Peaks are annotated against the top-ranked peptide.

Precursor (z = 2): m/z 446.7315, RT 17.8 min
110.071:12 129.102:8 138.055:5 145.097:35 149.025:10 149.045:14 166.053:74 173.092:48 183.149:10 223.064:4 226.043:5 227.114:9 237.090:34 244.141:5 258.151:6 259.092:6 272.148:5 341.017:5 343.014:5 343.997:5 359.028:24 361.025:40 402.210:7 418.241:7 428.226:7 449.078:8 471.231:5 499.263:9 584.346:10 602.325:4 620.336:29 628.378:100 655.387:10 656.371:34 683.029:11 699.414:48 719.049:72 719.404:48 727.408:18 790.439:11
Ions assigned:
166.053,y(1) +M[Oxidation]
237.090,y(2) +A
244.141,b(2) +SR
272.148,b(5)++ +TTP
656.371,b(6) +I
727.408,b(7) +A
173.092,y(2)-CH4SO
227.114,b(2)-NH3
428.226,b(4)-H2O
628.378,a(6)
699.414,a(7)
ID: SRTTPIAM[Oxidation]
Confidence in the match: 98%
Other possibilities: none
Formula: C36H65N11O13S | Monoisotopic mass: 891.4484 Da | Error: +0.0 ppm | Backbone bonds with an ion: 4 of 7 | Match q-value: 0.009 | Protein match: Glycerophosphocholine phosphodiesterase GPCPD1 (GPCPD1, Q9NPB8) | Protein's organism: Homo sapiens | Order not shown by the fragments: S1-R2, T3-P5

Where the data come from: The material is from Homo sapiens. Experimental condition: material: lung tumor tissue; clinical group: non-small cell lung carcinoma; extract: MHC class I immunoprecipitation (W6/32), eluted peptides. Data were acquired on peptides that had not been treated with a protease. Instrument | orbitrap.